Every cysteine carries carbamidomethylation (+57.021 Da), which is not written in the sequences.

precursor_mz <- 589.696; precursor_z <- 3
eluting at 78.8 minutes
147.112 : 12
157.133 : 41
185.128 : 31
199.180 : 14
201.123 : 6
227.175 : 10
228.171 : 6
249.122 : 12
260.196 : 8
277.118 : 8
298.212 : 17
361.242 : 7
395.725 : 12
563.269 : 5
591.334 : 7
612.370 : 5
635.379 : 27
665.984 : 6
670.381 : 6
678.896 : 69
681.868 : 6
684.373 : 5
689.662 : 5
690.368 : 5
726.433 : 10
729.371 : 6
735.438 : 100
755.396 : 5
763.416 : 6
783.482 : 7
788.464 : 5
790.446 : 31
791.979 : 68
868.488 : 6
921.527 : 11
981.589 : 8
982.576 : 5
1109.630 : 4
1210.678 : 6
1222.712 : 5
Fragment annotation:
| m/z | ion |
|---|---|
| 147.11 | y1 |
| 157.13 | a2 |
| 185.13 | b2 |
| 199.18 | internal LI-28 |
| 201.12 | internal LS |
| 227.18 | internal LI |
| 260.20 | y2 |
| 298.21 | b3 |
| 361.24 | y3 |
| 635.38 | y11^2+ |
| 670.38 | y12-17^2+ |
| 678.90 | y12^2+ |
| 726.43 | y13-18^2+ |
| 735.44 | y13^2+ |
| 791.98 | y14^2+ |
Best match: ALILSPTRELALQTLK [0.99]
Chemical formula: C80H143N21O23 | Calculated monoisotopic mass: 1766.0666 Da | Protein match: ATP-dependent RNA helicase DDX54 (DDX54, Q8TDD1) | Protein positions: 169-184 | Protein's organism: Homo sapiens | Order not shown by the fragments: A1-L2, P6-Q13

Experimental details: The sample material stems from Homo sapiens. Sample conditions: strain: NB4; material: cells; medium: RPMI-1640; method: label-free nanoLC-MS/MS, Q Exactive, Top10 HCD. Cleaved with trypsin. The peptide ions were fragmented by HCD.